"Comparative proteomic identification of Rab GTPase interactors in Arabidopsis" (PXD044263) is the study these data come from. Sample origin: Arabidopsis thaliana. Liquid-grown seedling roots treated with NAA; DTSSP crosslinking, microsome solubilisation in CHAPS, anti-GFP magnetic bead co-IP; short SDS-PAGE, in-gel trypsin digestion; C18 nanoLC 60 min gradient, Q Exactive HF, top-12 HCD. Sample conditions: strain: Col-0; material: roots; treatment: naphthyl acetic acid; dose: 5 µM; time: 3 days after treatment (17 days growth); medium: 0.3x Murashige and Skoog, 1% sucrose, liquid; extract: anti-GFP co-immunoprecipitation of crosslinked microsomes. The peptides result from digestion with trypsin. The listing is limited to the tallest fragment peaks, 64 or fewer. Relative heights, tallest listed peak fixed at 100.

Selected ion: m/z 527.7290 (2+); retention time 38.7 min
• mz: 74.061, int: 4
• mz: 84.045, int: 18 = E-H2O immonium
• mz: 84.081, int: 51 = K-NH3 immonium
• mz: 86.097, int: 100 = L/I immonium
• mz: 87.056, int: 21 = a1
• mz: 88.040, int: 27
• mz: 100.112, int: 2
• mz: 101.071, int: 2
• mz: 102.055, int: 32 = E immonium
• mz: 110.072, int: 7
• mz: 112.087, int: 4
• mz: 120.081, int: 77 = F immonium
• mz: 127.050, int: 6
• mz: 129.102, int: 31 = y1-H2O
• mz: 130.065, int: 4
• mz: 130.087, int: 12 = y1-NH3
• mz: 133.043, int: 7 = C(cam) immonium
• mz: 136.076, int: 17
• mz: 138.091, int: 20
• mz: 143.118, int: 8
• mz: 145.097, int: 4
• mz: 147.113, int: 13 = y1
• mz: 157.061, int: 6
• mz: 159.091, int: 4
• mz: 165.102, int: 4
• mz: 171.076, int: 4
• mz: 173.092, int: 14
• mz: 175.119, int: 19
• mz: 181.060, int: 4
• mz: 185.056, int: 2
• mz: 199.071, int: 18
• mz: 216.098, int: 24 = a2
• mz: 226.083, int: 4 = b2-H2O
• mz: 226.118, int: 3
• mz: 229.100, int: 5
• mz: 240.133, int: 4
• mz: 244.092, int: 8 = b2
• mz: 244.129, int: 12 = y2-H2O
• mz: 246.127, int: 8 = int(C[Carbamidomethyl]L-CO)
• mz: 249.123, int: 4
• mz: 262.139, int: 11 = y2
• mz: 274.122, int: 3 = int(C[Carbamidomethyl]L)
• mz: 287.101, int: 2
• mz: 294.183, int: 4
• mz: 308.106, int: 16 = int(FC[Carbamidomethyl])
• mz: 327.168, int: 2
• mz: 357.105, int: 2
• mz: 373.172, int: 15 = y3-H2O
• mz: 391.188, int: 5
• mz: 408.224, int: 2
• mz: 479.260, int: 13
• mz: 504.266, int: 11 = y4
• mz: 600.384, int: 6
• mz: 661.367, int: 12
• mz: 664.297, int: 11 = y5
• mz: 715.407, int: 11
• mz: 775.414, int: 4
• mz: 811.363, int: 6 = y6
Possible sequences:
1. NEFC[Carbamidomethyl]LES[Formyl]K (0.90)
Modified residues: carbamidomethylation on C4 and formylation on S7 | Precursor mass error: -0.3 ppm | Intensity explained: 66% | Bonds covered: 5 of 7 | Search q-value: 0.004 | Order not fixed by the main ion series: N1-E2, L5-E6